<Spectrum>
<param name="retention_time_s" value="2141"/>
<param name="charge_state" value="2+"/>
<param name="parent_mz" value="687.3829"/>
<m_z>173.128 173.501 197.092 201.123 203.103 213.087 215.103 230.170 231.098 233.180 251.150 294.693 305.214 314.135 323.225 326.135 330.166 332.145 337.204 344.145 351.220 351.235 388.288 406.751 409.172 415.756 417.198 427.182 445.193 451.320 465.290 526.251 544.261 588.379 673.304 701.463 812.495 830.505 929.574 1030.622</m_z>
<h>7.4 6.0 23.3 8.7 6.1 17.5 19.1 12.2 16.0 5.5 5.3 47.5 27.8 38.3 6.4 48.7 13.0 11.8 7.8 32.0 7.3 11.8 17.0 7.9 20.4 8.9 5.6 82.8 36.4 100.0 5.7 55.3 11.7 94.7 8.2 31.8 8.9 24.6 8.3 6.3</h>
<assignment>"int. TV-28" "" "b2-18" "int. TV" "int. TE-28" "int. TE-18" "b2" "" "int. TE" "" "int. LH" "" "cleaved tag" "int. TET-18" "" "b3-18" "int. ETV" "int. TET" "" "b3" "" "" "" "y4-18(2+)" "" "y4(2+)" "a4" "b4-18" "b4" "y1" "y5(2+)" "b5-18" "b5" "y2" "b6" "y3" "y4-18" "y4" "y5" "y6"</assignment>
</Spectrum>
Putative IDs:
1. (ac)-ATETVELHK(tmtpro) | near certain
Modified residues: acetylation on the N-terminus and a TMTpro tag on K9 | Elemental formula: C54[13C]7H101N13[15N]2O20 | Calculated monoisotopic mass: 1372.7523 Da | Error: -0.8 ppm | Matched intensity: 84% | Bonds covered: 7 of 8 | From protein: SAP domain-containing ribonucleoprotein (Sarnp, Q498U4) | Taxon: Rattus norvegicus | Neutral mass: 1372.751 Da | Order not fixed by the main ion series: A1-T2

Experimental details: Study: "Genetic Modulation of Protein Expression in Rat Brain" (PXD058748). The material is from Rattus norvegicus. The sample: material: whole brain. Protease for the digest: trypsin. Instrument: Orbitrap Fusion; fragmentation: HCD.